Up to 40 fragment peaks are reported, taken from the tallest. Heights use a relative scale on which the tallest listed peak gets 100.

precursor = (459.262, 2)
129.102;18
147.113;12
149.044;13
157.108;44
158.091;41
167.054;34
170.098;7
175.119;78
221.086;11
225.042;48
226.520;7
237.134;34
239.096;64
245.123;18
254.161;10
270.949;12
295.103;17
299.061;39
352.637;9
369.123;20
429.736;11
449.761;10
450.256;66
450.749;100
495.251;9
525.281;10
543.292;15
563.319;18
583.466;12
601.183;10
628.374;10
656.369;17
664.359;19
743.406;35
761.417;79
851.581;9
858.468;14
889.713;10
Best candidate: RPTSTLSR [high]
Modified residues: none | Calculated monoisotopic mass: 916.5090 Da | Matched intensity: 59% | Organism: Dictyostelium discoideum | Residues the ladder does not order: S4-T5
What each peak is:
157.108	y1-H2O
158.091	y1-NH3
175.119	y1
237.134	b2-NH3
245.123	y2-NH3
254.161	b2
450.256	precursor-H2O++
450.749	precursor-NH3++
525.281	b5-H2O
543.292	b5
563.319	y5
656.369	b6
664.359	y6
743.406	b7
761.417	y7

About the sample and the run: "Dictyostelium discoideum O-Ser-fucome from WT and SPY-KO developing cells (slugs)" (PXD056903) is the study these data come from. The sample analysed here came from Dictyostelium discoideum. The sample: strain: AX3; genotype: wild type; treatment: immunoprecipitation with anti-O-Ser-fucose antibody; extract: anti-FOS immunoprecipitate. Protease: trypsin. Run on Q Exactive Plus, fragmented with HCD.